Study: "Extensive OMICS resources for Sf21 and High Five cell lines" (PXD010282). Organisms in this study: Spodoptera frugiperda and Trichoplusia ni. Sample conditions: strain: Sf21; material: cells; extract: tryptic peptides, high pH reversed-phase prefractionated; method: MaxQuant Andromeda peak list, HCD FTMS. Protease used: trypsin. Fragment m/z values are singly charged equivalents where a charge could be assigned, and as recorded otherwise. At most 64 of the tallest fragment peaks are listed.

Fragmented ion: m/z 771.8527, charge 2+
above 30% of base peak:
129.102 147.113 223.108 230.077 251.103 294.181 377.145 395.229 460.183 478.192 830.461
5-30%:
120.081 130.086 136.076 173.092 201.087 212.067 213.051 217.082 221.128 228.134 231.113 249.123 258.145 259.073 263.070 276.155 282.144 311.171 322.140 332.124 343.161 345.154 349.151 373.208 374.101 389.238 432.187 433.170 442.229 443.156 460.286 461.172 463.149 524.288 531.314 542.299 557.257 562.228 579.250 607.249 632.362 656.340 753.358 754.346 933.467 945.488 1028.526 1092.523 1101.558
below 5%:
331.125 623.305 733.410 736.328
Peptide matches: {"SYAEM(ox)DPTTAALEK": "99%"}
PTMs: oxidation on M5; Theoretical neutral mass: 1541.6919 Da; Mass error: -0.7 ppm; Intensity explained: 38%; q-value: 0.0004; Observed mass: 1541.691 Da; Residues the ladder does not order: S1-Y2
Marked peaks: a2+ (223.108), y8+ (830.461), b2+ (251.103), y1+ (147.113), y1-H2O+ (129.102), y9+ (945.488), b3+ (322.140), M(ox)DPT internal (461.172), y1-NH3+ (130.086), imm(Y) (136.076), y3+ (389.238), y2-H2O+ (258.145), y10-CH4SO+ (1028.526), b4-H2O+ (433.170), y6+ (632.362), y5+ (531.314), y10+ (1092.523), PTTAA internal (442.229), y2+ (276.155), AEM(ox)D internal (463.149), y7+ (733.410)